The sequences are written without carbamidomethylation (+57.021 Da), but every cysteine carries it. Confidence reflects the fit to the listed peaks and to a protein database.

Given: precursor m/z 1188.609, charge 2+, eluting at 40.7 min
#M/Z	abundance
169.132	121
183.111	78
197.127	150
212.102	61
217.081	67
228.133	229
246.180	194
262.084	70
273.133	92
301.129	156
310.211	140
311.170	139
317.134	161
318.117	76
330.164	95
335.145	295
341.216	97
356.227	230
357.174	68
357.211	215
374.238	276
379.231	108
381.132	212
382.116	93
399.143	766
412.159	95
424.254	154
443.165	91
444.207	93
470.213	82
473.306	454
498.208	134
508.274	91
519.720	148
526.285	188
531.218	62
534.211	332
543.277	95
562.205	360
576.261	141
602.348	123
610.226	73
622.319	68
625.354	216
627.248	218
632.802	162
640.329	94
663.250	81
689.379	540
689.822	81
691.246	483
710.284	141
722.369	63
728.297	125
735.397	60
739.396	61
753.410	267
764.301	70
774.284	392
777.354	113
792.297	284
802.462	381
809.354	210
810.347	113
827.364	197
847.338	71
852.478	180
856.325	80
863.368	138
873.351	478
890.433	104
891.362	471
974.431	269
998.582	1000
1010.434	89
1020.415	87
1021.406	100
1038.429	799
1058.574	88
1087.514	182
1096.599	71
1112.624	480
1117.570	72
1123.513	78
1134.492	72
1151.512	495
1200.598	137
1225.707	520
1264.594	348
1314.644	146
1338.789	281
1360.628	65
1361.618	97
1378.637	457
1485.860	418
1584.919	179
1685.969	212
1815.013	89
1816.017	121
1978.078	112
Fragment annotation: 169.13 is internal PV-CO; 197.13 is internal PV; 212.10 is internal NP; 217.08 is internal SE; 228.13 is internal LN; 246.18 is y2; 262.08 is b2; 273.13 is internal HY-CO; 301.13 is internal HY; 310.21 is internal PVL; 311.17 is internal NPV; 330.16 is internal ETV; 335.15 is b3-CH4SO; 341.22 is internal ILN; 356.23 is y3-H2O; 357.17 is internal EVQ; 357.21 is y3-NH3; 374.24 is y3; 381.13 is b3-H2O; 382.12 is b3-NH3; 399.14 is b3; 424.25 is internal LNPV; 444.21 is internal SEVQ; 473.31 is y4; 498.21 is b4-CH4SO; 526.29 is internal PVLSE; 531.22 is internal HYET; 534.21 is a4; 562.21 is b4; 602.35 is y5; 625.35 is internal PVLSEV; 627.25 is b5-CH4SO; 632.80 is b10++; 663.25 is a5; 689.38 is y6; 689.82 is b11++; 691.25 is b5; 728.30 is b6-CH4SO; 764.30 is a6; 774.28 is b6-H2O; 792.30 is b6; 802.46 is y7; 827.36 is b7-CH4SO; 863.37 is a7; 873.35 is b7-H2O; 891.36 is b7; 974.43 is b8-CH4SO; 998.58 is y9; 1010.43 is a8; 1020.42 is b8-H2O; 1021.41 is b8-NH3; 1038.43 is b8; 1087.51 is b9-CH4SO; 1112.62 is y10; 1123.51 is a9; 1134.49 is b9-NH3; 1151.51 is b9; 1200.60 is b10-CH4SO; 1225.71 is y11; 1264.59 is b10; 1314.64 is b11-CH4SO; 1338.79 is y12; 1360.63 is b11-H2O; 1361.62 is b11-NH3; 1378.64 is b11; 1485.86 is y13; 1584.92 is y14; 1685.97 is y15; 1815.01 is y16; 1816.02 is y16 isotope; 1978.08 is y17
Possible peptides:
* M(ox)NHYETVFILNPVLSEVQVK [99%]
Explained intensity: 84%
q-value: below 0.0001
Taxon: Flavobacterium johnsoniae
Observed mass: 2375.203 Da
Order not shown by the fragments: M1-N2, P12-V13, V19-K20

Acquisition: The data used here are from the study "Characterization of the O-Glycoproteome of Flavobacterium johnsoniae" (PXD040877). Species: Flavobacterium johnsoniae UW101. Sample details: strain: UW101; material: soluble fraction; extract: SDS-PAGE gel bands, trypsin digest. Digestion enzyme: trypsin. The measurements were made on Orbitrap Fusion Lumos.